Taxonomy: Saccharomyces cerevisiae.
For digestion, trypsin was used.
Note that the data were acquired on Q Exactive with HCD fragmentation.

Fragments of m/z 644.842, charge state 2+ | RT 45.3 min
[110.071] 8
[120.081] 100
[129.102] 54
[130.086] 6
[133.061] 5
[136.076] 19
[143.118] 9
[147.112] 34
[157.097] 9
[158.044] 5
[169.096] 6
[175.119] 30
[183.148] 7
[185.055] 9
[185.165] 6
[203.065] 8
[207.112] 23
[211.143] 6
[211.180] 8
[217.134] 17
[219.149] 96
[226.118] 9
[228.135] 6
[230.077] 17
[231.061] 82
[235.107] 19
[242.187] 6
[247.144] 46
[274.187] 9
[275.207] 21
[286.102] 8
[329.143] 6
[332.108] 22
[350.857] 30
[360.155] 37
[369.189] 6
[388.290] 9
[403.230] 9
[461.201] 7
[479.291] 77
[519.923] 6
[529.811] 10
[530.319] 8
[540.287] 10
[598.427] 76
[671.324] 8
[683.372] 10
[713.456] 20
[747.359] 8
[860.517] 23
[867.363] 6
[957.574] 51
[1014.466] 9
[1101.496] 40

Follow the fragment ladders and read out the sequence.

The precursor ion at m/z 644.842 carries charge 2+, so its neutral mass is 1287.669 Da.

y ladder, starting at 19.018 for water plus a proton, read from the C-terminus:
y1 147.112: +128.094 = K
y2 275.207: +128.095 = K
y3 388.290: +113.083 = L/I
y5 598.427: +210.137 = a gap (could be L/I + P, in either order)
y6 713.456: +115.029 = D
y7 860.517: +147.061 = F
y8 957.574: +97.057 = P
Remaining mass between the last y ion and MH+: 331.10 = a stretch that the mass alone does not identify

Reading from the N-terminal end, the b series starts at a proton (1.007):
b2 231.061: +230.054 = a mass that would fit D + D
b3 332.108: +101.047 = T
b(n) 1014.466: +682.358 = a stretch that the mass alone does not identify
From the final b ion to the whole peptide (MH+ minus water): 256.20 = a mass that would fit K + K

That gives <gap 230.054>TPFD<gap 210.137>LKK; these steps do not settle the rest. I and L are not distinguished.

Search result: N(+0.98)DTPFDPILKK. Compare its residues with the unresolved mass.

N(+0.98)D accounts for the 230.054 gap (calc. 230.054).
PI accounts for the 210.137 gap (calc. 210.137).
Total: 1287.671 Da calculated, 1287.669 Da from the precursor.

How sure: confident, 98%
Peak assignments:
- imm(F), 120.08
- y1-H2O, 129.10
- y1-NH3, 130.09
- y1, 147.11
- internal-PI-CO, 183.15
- a2, 203.07
- internal-PI, 211.14
- b2, 231.06
- internal-LK, 242.19
- y2, 275.21
- b3, 332.11
- internal-PFD, 360.16
- y3, 388.29
- internal-DTPF, 461.20
- y8 2+, 479.29
- y9 2+, 529.81
- y5, 598.43
- internal-PFDPIL, 683.37
- y6, 713.46
- y7, 860.52
- y8, 957.57
- b9, 1014.47